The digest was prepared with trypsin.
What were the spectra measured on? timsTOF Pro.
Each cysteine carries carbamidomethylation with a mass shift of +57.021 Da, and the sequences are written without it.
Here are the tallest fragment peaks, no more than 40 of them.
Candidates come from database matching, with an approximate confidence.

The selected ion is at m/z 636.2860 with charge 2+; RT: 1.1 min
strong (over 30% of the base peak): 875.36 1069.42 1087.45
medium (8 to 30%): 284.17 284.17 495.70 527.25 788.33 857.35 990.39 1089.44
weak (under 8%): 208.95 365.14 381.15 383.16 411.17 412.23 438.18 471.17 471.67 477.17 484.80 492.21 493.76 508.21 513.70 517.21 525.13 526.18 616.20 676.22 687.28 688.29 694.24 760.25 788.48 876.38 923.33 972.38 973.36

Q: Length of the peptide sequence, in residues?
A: 11 residues in total.

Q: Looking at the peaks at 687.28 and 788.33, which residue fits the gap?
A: The residue matching the gap of 101.05 is threonine (T), residue mass 101.05.

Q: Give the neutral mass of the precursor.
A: Mass (neutral) 1270.557 Da, computed as (m/z − 1.00728) × 2.

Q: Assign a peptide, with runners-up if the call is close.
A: LAPDSTCDQHK
Posterior probability: 99%
Other contenders: none

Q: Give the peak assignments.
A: 284.17: y2, 381.15: DQH internal, 412.23: y3, 438.18: y7²⁺, 495.70: y8²⁺, 527.25: y4, 676.22: PDSTCD internal, 687.28: y5, 788.33: y6, 857.35: y7-H2O, 875.36: y7, 972.38: y8-H2O, 973.36: y8-NH3, 990.39: y8, 1069.42: y9-H2O, 1087.45: y9

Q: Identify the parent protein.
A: C3/C5 convertase (LOC113115417, A0A6P6QZQ3, Carassius auratus), residues 682 to 692 (other genes whose proteins hold it: 5).

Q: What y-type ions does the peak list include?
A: y2, y3, y4, y5, y6, y7, y8 and y9.